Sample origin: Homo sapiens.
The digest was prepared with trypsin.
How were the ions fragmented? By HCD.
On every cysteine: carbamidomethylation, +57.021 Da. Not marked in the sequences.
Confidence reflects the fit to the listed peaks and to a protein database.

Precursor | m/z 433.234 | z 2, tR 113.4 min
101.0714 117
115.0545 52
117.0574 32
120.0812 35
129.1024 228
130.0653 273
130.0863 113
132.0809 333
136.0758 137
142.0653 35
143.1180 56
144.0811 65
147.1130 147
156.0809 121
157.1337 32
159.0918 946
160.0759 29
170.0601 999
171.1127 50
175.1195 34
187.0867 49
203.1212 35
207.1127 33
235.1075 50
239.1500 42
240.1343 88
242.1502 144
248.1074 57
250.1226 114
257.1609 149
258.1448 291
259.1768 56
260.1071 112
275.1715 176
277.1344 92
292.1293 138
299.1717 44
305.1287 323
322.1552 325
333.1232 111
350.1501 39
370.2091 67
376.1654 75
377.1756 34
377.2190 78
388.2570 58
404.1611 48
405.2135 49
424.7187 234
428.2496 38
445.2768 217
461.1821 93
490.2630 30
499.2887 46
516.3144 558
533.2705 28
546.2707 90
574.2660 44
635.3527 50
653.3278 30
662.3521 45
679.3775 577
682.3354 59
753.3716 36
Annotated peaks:
147.1130: y1 +K
275.1715: y2 +Q
388.2570: y3 +L
445.2768: y4 +G
516.3144: y5 +A
679.3775: y6 +Y
350.1501: b2 +WY
129.1024: y1-H2O
130.0863: y1-NH3
257.1609: y2-H2O
258.1448: y2-NH3
428.2496: y4-NH3
499.2887: y5-NH3
662.3521: y6-NH3
322.1552: a2
424.7187: precursor-NH3++
143.1180: int(GL-CO)
171.1127: int(GL)
207.1127: int(YA-CO)
235.1075: int(YA)
242.1502: int(LQ)
292.1293: int(YAG)
299.1717: int(GLQ)
370.2091: int(AGLQ)
405.2135: int(YAGL)
101.0714: imm Q
136.0758: imm Y
159.0918: imm W
Candidate: WYAGLQK
Posterior probability: 99%
Modifications: none
Monoisotopic mass: 864.4494 Da
Bonds covered: 6 of 6
Taxon: Homo sapiens
Observed mass: 864.453 Da
Order not fixed by the main ion series: none